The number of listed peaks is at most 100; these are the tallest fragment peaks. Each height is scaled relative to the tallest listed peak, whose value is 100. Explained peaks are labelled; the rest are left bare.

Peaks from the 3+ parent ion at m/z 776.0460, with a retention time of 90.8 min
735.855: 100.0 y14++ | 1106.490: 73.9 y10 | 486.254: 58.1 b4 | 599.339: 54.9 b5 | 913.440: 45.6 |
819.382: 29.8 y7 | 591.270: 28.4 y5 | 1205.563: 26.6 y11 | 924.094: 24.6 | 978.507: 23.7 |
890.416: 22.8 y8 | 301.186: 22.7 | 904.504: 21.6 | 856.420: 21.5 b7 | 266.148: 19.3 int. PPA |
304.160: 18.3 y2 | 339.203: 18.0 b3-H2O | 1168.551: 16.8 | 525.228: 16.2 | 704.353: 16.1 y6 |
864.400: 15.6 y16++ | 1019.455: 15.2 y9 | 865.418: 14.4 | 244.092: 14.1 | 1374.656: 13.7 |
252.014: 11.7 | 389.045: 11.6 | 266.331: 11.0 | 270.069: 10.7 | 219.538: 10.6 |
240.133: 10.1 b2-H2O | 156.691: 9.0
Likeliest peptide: [+57.0215]-LSVEIPC[+57.0215]PPAVSEADLATDER, 0.75
Measured neutral mass: 2325.116 Da

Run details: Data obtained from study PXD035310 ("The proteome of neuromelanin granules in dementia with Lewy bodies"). Source organism: Homo sapiens. The enzyme used for digestion was trypsin. The instrument in this experiment was Orbitrap Fusion Lumos; ions were fragmented by HCD.